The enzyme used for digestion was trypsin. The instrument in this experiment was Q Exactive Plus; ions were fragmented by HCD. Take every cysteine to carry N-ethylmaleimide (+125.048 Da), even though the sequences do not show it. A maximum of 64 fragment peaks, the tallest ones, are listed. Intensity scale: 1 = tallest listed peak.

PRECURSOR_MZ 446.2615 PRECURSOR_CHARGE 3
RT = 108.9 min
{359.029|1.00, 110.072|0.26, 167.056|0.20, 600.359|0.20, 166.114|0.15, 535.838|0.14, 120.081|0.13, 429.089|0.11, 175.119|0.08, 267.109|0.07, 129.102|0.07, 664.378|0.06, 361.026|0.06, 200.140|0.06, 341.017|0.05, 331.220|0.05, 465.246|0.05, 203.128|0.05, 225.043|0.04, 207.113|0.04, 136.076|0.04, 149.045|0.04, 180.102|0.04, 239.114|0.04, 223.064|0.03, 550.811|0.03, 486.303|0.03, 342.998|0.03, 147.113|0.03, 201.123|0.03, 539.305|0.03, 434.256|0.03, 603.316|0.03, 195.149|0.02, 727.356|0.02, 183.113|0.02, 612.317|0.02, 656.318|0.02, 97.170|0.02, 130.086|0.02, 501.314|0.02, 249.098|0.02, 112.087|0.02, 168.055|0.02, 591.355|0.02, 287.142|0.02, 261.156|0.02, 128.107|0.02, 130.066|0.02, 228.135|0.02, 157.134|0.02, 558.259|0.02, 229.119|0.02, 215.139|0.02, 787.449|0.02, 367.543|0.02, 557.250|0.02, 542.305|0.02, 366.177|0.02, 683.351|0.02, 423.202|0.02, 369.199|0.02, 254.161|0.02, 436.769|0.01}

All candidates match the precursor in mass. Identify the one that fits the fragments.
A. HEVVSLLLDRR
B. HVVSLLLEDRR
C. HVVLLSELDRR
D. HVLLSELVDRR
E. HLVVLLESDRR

It is A, HEVVSLLLDRR.

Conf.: confident
Fragment annotation:
| m/z | ion |
|---|---|
| 110.072 | H immonium |
| 600.359 | y10²⁺ |
| 166.114 | y2²⁺ |
| 535.838 | y9²⁺ |
| 175.119 | y1 |
| 267.109 | b2 |
| 331.220 | y2 |
| 465.246 | b4 |
| 239.114 | a2 |
| 486.303 | y8²⁺ |
| 249.098 | b2-H2O |
| 112.087 | R-NH3 immonium |
| 591.355 | y10-H2O²⁺ |
| 542.305 | y4-NH3 |
| 366.177 | b3 |
| 436.769 | y7²⁺ |